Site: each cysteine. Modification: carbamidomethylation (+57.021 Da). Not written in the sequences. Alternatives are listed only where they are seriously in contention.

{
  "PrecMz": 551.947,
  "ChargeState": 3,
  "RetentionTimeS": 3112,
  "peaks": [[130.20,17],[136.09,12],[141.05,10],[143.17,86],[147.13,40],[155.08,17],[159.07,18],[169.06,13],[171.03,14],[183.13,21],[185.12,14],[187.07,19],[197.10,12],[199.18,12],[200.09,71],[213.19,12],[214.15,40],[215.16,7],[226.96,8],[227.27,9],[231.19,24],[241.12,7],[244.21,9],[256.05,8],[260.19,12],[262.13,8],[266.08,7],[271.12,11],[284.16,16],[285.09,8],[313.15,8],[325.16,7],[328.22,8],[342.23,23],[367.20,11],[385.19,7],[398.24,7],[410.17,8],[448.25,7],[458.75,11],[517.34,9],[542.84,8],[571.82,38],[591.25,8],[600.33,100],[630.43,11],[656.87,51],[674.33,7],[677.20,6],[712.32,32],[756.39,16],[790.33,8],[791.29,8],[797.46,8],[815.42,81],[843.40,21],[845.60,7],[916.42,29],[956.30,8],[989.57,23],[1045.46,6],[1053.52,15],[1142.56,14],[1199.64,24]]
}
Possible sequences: {"AAAQIGPETPNRWDK": "99%"}
Chemical formula: C72H112N22O23; Theoretical neutral mass: 1652.8271 Da; Neutral mass: 1652.819 Da
Matched peaks:
  147.13 y1
  262.13 y2
  448.25 y3
  815.42 y6
  916.42 y7
  458.75 y7 2+
  1045.46 y8
  1142.56 y9
  571.82 y9 2+
  1199.64 y10
  600.33 y10 2+
  656.87 y11 2+
  756.39 y13 2+
  143.17 b2
  214.15 b3
  342.23 b4
  130.20 y1-NH3
  244.21 y2-H2O
  797.46 y6-H2O
  325.16 b4-NH3
  159.07 immonium W

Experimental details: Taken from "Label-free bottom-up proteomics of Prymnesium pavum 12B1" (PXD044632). The material is from Prymnesium parvum. Experimental condition: strain: 12B1; material: lyophilized cell pellet; extract: tryptic peptides (urea/SDS lysate). Proteolysis was carried out with trypsin. The instrument was Orbitrap Fusion, and the fragmentation method was HCD. Fragment masses are of low resolution, good to about 0.5 m/z.